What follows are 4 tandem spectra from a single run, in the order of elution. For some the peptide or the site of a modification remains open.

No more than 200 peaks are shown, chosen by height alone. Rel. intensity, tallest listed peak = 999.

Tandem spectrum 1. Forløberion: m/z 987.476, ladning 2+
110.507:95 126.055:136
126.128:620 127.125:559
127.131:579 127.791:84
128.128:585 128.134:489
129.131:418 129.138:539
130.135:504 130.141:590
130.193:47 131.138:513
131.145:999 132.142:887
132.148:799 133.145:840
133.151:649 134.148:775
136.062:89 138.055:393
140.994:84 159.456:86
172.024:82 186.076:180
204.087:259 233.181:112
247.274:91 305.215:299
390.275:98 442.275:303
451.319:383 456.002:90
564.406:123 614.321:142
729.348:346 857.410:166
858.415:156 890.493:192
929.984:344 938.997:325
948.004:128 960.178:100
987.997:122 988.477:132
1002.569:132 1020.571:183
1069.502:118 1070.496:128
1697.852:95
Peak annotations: 451.319 -> y1 +K(tmtpro), 564.406 -> y2 +L, 442.275 -> b1 +(tmtpro)-H, 614.321 -> b3 +GD, 729.348 -> b4 +D, 857.410 -> b5 +Q, 1069.502 -> b7 +PD, 305.215 -> cleaved tag, 126.128 -> reporter ion, 127.125 -> reporter ion, 127.131 -> reporter ion, 128.128 -> reporter ion, 128.134 -> reporter ion, 129.131 -> reporter ion, 129.138 -> reporter ion, 130.135 -> reporter ion, 130.141 -> reporter ion, 131.138 -> reporter ion, 131.145 -> reporter ion, 132.142 -> reporter ion, 132.148 -> reporter ion, 133.145 -> reporter ion, 133.151 -> reporter ion, 134.148 -> reporter ion, 858.415 -> b5 iso1, 1070.496 -> b7 iso1
Assignment: (tmtpro)-HGDDQPDS(ph)SSLK(tmtpro)
P(correct): 0.35
Other contenders: (tmtpro)-HGDDQPDSSS(ph)LK(tmtpro), 0.35; (tmtpro)-HGDDQPDSS(ph)SLK(tmtpro), 0.25
Localization is not certain.

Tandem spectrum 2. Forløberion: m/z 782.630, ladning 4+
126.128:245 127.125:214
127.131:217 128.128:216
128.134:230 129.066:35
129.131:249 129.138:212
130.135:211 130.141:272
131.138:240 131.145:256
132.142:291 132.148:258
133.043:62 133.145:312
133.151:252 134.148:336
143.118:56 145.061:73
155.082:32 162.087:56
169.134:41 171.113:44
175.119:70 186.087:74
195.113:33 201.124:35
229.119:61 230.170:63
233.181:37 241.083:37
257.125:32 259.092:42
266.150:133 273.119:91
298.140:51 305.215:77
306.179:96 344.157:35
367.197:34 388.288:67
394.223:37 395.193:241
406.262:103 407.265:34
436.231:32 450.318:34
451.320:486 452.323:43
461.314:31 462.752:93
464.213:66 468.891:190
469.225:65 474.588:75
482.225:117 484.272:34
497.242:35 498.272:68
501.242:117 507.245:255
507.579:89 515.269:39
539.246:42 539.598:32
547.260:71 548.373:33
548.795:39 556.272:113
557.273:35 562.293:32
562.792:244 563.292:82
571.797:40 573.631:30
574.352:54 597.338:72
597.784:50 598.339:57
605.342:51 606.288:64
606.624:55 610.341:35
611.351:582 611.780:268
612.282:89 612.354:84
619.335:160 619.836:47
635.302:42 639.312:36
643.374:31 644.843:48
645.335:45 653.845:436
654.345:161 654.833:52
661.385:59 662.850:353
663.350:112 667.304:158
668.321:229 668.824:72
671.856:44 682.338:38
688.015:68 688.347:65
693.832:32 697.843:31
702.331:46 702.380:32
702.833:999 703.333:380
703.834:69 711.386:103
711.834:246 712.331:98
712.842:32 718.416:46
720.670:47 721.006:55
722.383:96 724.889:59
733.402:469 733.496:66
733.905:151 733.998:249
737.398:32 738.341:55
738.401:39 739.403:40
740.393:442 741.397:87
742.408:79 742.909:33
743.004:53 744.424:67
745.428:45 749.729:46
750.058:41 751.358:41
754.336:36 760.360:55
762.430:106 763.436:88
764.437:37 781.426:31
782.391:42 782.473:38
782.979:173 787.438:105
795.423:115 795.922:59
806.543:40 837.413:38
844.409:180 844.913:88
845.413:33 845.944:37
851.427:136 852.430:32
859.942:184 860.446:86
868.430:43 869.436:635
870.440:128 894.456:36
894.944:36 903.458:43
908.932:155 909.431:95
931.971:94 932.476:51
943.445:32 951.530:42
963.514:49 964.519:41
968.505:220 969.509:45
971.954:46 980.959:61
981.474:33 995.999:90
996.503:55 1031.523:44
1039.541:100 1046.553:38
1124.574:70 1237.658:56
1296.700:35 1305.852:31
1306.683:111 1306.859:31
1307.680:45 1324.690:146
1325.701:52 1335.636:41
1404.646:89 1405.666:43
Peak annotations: 451.320 -> y1 +K(tmtpro), 611.351 -> y2 +C(cam), 306.179 -> y2 2+, 740.393 -> y3 +E, 869.436 -> y4 +E, 968.505 -> y5 +V, 1039.541 -> y6 +A, 461.314 -> b1 +(tmtpro)-R, 718.416 -> b3 +EQ, 547.260 -> b6 2+ +S(ph)HA, 611.780 -> b7 2+ +E, 1335.636 -> b8 +I, 668.321 -> b8 2+, 711.834 -> b9 2+ +S, 760.360 -> b10 2+ +P, 507.245 -> b10 3+, 539.598 -> b11 3+ +P, 844.409 -> b12 2+ +A, 908.932 -> b13 2+ +E, 606.288 -> b13 3+, 635.302 -> b14 3+ +S, 980.959 -> b15 2+ +G, 720.670 -> b17 3+ +QA, 722.383 -> y3-H2O, 851.427 -> y4-H2O, 787.438 -> b4-H3PO4, 394.223 -> b4-H3PO4 2+, 462.752 -> b5-H3PO4 2+, 498.272 -> b6-H3PO4 2+, 1124.574 -> b7-H3PO4, 562.792 -> b7-H3PO4 2+, 1237.658 -> b8-H3PO4, 619.335 -> b8-H3PO4 2+, 1324.690 -> b9-H3PO4, 662.850 -> b9-H3PO4 2+, 702.833 -> b9-H2O 2+, 751.358 -> b10-H2O 2+, 795.423 -> b12-H3PO4 2+, 859.942 -> b13-H3PO4 2+, 903.458 -> b14-H3PO4 2+, 943.445 -> b14-H2O 2+, 931.971 -> b15-H3PO4 2+, 971.954 -> b15-H2O 2+, 995.999 -> b16-H3PO4 2+, 1031.523 -> b17-H3PO4 2+, 143.118 -> internal-AV-CO, 145.061 -> internal-SG, 171.113 -> internal-AV, 186.087 -> internal-GQ, 195.113 -> internal-PP, 201.124 -> internal-IS, 229.119 -> internal-VE, 241.083 -> internal-EE-H2O, 257.125 -> internal-GQA, 259.092 -> internal-EE, 266.150 -> internal-PPA, 273.119 -> internal-SGQ, 298.140 -> internal-PAE, 344.157 -> internal-SGQA, 395.193 -> internal-PPAE, 482.225 -> internal-PPAES, 539.246 -> internal-PPAESG, 133.043 -> imm. C(cam), 305.215 -> cleaved tag, 126.128 -> reporter ion, 127.125 -> reporter ion, 127.131 -> reporter ion, 128.128 -> reporter ion, 128.134 -> reporter ion, 129.131 -> reporter ion, 129.138 -> reporter ion, 130.135 -> reporter ion, 130.141 -> reporter ion, 131.138 -> reporter ion, 131.145 -> reporter ion, 132.142 -> reporter ion, 132.148 -> reporter ion, 133.145 -> reporter ion, 133.151 -> reporter ion, 134.148 -> reporter ion, 452.323 -> y1 iso1, 507.579 -> b10 3+ iso1, 563.292 -> b7-H3PO4 2+ iso1, 606.624 -> b13 3+ iso1, 612.282 -> b7 2+ iso1, 612.354 -> y2 iso1, 619.836 -> b8-H3PO4 2+ iso1, 663.350 -> b9-H3PO4 2+ iso1, 668.824 -> b8 2+ iso1, 703.333 -> b9-H2O 2+ iso1, 703.834 -> b9-H2O 2+ iso2, 712.331 -> b9 2+ iso1, 721.006 -> b17 3+ iso1, 741.397 -> y3 iso1, 795.922 -> b12-H3PO4 2+ iso1, 844.913 -> b12 2+ iso1, 845.413 -> b12 2+ iso2, 852.430 -> y4-H2O iso1, 860.446 -> b13-H3PO4 2+ iso1, 870.440 -> y4 iso1, 909.431 -> b13 2+ iso1, 932.476 -> b15-H3PO4 2+ iso1, 969.509 -> y5 iso1, 996.503 -> b16-H3PO4 2+ iso1, 1325.701 -> b9-H3PO4 iso1
Assignment: (tmtpro)-REQS(ph)HAEISPPAESGQAVEEC(cam)K(tmtpro)
P(correct): 0.99
Modifications: a TMTpro tag on the N-terminus, phosphorylation on S4, carbamidomethylation on C21 and a TMTpro tag on K22; Chemical formula: C115[13C]14H210N33[15N]4O48PS; Residues whose order the peaks leave open: E2-Q3, S4-A6

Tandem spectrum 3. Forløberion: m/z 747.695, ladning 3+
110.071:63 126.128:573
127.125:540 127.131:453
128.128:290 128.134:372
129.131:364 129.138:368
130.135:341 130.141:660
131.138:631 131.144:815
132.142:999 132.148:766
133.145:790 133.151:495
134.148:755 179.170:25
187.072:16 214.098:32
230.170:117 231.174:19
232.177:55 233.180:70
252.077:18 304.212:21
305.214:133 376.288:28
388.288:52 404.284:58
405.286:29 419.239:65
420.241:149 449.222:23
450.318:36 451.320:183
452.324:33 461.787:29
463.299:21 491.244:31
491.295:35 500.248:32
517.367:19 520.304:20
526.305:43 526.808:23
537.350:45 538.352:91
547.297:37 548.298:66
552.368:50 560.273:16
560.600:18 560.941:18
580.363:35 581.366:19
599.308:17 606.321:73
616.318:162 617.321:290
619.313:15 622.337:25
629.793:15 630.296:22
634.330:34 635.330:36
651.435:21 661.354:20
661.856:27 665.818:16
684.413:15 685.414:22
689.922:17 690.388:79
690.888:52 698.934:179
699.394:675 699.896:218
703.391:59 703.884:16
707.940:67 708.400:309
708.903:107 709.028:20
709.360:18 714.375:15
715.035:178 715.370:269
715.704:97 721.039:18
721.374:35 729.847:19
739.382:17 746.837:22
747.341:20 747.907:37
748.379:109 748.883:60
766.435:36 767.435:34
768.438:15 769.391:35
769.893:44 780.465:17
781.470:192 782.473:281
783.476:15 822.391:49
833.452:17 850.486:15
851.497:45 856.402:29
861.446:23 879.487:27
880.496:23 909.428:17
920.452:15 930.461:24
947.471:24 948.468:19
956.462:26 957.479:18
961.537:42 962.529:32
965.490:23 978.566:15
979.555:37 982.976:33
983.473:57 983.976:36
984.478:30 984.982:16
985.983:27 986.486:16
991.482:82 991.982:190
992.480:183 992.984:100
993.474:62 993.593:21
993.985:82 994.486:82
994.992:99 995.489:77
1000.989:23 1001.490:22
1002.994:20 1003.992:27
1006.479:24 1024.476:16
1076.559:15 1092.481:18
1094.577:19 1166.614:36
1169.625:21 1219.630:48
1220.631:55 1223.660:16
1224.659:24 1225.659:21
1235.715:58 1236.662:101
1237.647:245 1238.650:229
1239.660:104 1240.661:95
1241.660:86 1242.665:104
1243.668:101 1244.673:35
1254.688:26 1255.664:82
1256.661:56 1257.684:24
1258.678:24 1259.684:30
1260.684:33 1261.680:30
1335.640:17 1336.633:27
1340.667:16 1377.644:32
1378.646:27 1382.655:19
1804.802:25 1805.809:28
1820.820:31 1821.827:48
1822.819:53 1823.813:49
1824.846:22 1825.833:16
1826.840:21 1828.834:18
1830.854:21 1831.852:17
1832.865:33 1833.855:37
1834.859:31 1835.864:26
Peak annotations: 451.320 -> y1 +K(tmtpro), 552.368 -> y2 +T, 651.435 -> y3 +V, 461.787 -> y5 2+ +RD, 526.305 -> y6 2+ +E, 491.295 -> b1 +(tmtpro)-W, 606.321 -> b2 +D, 822.391 -> b4 +SE, 661.354 -> y9-H3PO4 2+, 769.391 -> y11-H3PO4 2+, 1092.481 -> b7-H3PO4, 1377.644 -> b9-H3PO4, 463.299 -> a1, 715.035 -> p-H3PO4 3+, 305.214 -> cleaved tag, 126.128 -> reporter ion, 127.125 -> reporter ion, 127.131 -> reporter ion, 128.128 -> reporter ion, 128.134 -> reporter ion, 129.131 -> reporter ion, 129.138 -> reporter ion, 130.135 -> reporter ion, 130.141 -> reporter ion, 131.138 -> reporter ion, 131.144 -> reporter ion, 132.142 -> reporter ion, 132.148 -> reporter ion, 133.145 -> reporter ion, 133.151 -> reporter ion, 134.148 -> reporter ion, 452.324 -> y1 iso1, 526.808 -> y6 2+ iso1, 661.856 -> y9-H3PO4 2+ iso1, 715.370 -> p-H3PO4 3+ iso1, 715.704 -> p-H3PO4 3+ iso2, 769.893 -> y11-H3PO4 2+ iso1, 1378.646 -> b9-H3PO4 iso1
Assignment: (tmtpro)-WDSES(ph)NSERDVTK(tmtpro)
P(correct): 0.50
Other contenders: (tmtpro)-WDSESNS(ph)ERDVTK(tmtpro), 0.40
Localization is not certain.

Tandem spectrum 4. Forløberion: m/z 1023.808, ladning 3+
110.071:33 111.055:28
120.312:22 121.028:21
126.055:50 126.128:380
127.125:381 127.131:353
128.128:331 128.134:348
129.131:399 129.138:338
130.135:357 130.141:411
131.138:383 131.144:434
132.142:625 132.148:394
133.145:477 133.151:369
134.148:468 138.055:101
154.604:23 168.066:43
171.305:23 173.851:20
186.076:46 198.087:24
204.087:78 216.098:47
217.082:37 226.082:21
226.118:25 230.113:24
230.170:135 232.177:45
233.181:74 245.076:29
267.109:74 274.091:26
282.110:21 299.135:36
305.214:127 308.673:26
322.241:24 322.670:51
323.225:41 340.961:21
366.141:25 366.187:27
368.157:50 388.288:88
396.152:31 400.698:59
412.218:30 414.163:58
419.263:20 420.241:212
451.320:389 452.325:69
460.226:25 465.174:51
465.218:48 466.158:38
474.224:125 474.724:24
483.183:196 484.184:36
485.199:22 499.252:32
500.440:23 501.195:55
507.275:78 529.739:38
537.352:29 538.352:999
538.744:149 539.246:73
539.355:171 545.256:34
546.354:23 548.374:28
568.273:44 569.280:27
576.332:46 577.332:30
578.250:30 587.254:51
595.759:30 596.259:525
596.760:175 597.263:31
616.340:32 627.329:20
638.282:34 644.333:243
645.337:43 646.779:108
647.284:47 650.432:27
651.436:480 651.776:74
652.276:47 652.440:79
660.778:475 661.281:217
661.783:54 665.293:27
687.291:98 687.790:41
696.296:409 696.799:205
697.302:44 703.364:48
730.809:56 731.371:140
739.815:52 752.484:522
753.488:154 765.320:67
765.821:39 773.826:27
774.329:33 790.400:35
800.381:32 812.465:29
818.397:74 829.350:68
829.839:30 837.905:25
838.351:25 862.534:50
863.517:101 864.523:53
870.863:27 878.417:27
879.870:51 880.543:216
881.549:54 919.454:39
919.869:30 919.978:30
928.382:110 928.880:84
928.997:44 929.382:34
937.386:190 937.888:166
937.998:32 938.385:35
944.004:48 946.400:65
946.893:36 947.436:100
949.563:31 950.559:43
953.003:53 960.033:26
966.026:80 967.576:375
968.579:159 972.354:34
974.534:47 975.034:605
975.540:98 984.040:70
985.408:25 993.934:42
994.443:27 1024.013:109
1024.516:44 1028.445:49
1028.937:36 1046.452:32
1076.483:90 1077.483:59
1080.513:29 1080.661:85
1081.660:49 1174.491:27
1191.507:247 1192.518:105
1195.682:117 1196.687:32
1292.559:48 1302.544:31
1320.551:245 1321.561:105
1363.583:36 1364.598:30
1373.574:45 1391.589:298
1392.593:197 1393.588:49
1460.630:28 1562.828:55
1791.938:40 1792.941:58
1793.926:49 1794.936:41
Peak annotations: 451.320 -> y1 +K(tmtpro), 538.352 -> y2 +S, 651.436 -> y3 +I, 752.484 -> y4 +T, 880.543 -> y5 +Q, 967.576 -> y6 +S, 1080.661 -> y7 +L, 1195.682 -> y8 +D, 420.241 -> b1 +(tmtpro)-D, 507.275 -> b2 +S, 644.333 -> b3 +H, 322.670 -> b3 2+, 731.371 -> b4 +S, 366.187 -> b4 2+, 818.397 -> b5 +S, 947.436 -> b6 +E, 474.224 -> b6 2+, 1076.483 -> b7 +E, 538.744 -> b7 2+, 1191.507 -> b8 +D, 596.259 -> b8 2+, 1320.551 -> b9 +E, 660.778 -> b9 2+, 1391.589 -> b10 +A, 696.296 -> b10 2+, 739.815 -> b11 2+ +S, 862.534 -> y5-H2O, 863.517 -> y5-NH3, 949.563 -> y6-H2O, 800.381 -> b5-H2O, 400.698 -> b5-H2O 2+, 465.218 -> b6-H2O 2+, 529.739 -> b7-H2O 2+, 587.254 -> b8-H2O 2+, 1302.544 -> b9-H2O, 1373.574 -> b10-H2O, 687.291 -> b10-H2O 2+, 730.809 -> b11-H2O 2+, 774.329 -> b12-H3PO4 2+, 838.351 -> b13-H3PO4 2+, 946.400 -> b15-H3PO4 2+, 1046.452 -> b17-H3PO4 2+, 616.340 -> a3, 790.400 -> a5, 1292.559 -> a9, 198.087 -> internal-SQ-H2O, 216.098 -> internal-SQ, 217.082 -> internal-SE, 230.113 -> internal-QT, 245.076 -> internal-ED, 110.071 -> imm. H, 305.214 -> cleaved tag, 126.128 -> reporter ion, 127.125 -> reporter ion, 127.131 -> reporter ion, 128.128 -> reporter ion, 128.134 -> reporter ion, 129.131 -> reporter ion, 129.138 -> reporter ion, 130.135 -> reporter ion, 130.141 -> reporter ion, 131.138 -> reporter ion, 131.144 -> reporter ion, 132.142 -> reporter ion, 132.148 -> reporter ion, 133.145 -> reporter ion, 133.151 -> reporter ion, 134.148 -> reporter ion, 452.325 -> y1 iso1, 474.724 -> b6 2+ iso1, 539.246 -> b7 2+ iso1, 539.355 -> y2 iso1, 596.760 -> b8 2+ iso1, 597.263 -> b8 2+ iso2, 645.337 -> b3 iso1, 652.440 -> y3 iso1, 661.281 -> b9 2+ iso1, 661.783 -> b9 2+ iso2, 687.790 -> b10-H2O 2+ iso1, 696.799 -> b10 2+ iso1, 697.302 -> b10 2+ iso2, 753.488 -> y4 iso1, 864.523 -> y5-NH3 iso1, 881.549 -> y5 iso1, 968.579 -> y6 iso1, 1077.483 -> b7 iso1, 1081.660 -> y7 iso1, 1192.518 -> b8 iso1, 1196.687 -> y8 iso1, 1321.561 -> b9 iso1, 1392.593 -> b10 iso1, 1393.588 -> b10 iso2
Assignment: (tmtpro)-DSHSSEEDEASS(ph)QTDLSQTISK(tmtpro)
P(correct): 0.50
Other contenders: (tmtpro)-DSHSSEEDEAS(ph)SQTDLSQTISK(tmtpro), 0.40
Localization is not certain.

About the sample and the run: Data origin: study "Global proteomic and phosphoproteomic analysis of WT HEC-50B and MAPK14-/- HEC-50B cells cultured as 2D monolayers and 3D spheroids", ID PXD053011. In terms of species, the sample is from Homo sapiens. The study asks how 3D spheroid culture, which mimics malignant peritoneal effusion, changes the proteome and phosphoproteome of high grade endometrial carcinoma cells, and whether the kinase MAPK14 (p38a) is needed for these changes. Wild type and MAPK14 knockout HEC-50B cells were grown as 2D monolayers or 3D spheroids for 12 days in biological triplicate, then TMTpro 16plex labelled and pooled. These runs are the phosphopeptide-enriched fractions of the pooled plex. The sample: strain: HEC-50B; material: cells; time: 12 days culture; extract: phosphopeptides (Fe-NTA enrichment); mixed conditions: wild type and MAPK14 knockout, 2D monolayer and 3D spheroid; fraction: 4. Proteolysis was carried out with trypsin. The measurements used Orbitrap Exploris 480 as the mass spectrometer and HCD for fragmentation.